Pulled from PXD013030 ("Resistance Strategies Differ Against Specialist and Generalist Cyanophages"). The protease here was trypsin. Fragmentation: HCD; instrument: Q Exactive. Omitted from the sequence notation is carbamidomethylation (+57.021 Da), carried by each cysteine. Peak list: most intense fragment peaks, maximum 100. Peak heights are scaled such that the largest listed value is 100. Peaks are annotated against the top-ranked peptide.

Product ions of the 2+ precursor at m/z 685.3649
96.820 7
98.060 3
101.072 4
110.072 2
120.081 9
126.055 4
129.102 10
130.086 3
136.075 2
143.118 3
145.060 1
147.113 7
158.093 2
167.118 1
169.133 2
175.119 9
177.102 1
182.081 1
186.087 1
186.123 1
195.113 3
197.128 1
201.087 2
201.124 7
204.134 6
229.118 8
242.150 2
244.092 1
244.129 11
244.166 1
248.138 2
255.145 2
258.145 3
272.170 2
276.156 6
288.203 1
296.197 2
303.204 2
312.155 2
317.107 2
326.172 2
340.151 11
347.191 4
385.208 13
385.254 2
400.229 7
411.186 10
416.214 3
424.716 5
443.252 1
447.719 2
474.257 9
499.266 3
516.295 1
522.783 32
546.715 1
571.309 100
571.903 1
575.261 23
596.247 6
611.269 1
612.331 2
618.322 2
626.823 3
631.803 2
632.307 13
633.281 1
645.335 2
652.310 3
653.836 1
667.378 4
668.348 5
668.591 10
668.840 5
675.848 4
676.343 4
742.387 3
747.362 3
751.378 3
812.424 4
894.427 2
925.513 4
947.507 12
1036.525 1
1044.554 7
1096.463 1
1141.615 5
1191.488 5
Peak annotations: 571.309 y10++; 522.783 y9++; 947.507 y8; 474.257 y8++; 175.119 y1; 229.118 b2; 400.229 y3; 201.124 a2; 1044.554 y9; 1141.615 y10; 676.343 internal-PVVHDQ; 101.072 Imm-Q; 195.113 internal-PP; 652.310 y5; 626.823 y11-H2O++; 751.378 y6; 272.170 y2; 326.172 b3; 110.072 Imm-H; 169.133 internal-PV-CO; 255.145 y2-NH3; 158.093 y1-NH3; 645.335 internal-PPVVHD; 296.197 internal-PVV; 244.092 internal-DQ; 167.118 internal-PP-CO; 197.128 internal-PV
Sequence: VEPPPVVHDQPR - 0.99
Mods: none
Molecular formula: C61H96N18O18
Mass error: +0.2 ppm
Intensity explained: 48%
Backbone bonds with an ion: 8 of 11
Observed mass: 1368.715 Da
Residues whose order the peaks leave open: V1-E2, P5-V6, H8-D9